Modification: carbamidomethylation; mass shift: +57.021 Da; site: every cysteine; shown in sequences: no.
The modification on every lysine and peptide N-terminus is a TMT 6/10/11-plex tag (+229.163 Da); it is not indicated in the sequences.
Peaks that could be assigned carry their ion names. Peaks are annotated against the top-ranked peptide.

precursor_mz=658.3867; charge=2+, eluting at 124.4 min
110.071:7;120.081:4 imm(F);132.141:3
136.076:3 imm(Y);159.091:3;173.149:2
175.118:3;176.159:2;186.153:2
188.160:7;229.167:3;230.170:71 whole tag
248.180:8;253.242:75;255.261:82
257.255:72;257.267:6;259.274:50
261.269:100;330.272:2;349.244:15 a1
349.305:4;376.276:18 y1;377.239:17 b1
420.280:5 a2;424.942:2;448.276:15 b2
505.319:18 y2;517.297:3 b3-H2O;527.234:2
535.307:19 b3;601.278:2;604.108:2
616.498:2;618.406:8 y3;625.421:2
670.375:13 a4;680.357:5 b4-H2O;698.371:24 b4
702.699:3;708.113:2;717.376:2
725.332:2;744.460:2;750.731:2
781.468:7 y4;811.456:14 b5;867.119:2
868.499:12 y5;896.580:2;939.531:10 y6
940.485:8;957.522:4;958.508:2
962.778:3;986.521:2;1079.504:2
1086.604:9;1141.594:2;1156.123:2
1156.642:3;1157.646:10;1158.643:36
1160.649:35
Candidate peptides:
- FASYIEK	high
PTMs: only the fixed ones | Monoisotopic mass: 1314.7589 Da | Share of listed intensity explained: 33% | Backbone bonds with an ion: 6 of 6 | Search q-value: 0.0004 | From protein: Uncharacterized protein (MGAL_10B077567, A0A8B6HIW0) | Location: 92-98 | Taxon: Mytilus galloprovincialis | Observed mass: 1314.759 Da | Order taken from the database: none

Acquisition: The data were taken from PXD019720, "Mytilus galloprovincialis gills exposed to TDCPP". The sample originates from Mytilus galloprovincialis. Recorded for this sample: run type: fraction series; material: gills; mixed conditions: control, solvent control (acetone) and TDCPP 10 µg/L at 7 and 28 days; extract: high pH reversed-phase peptide fraction; fraction: fraction 8. The protease here was trypsin. Instrument used: LTQ Orbitrap Elite.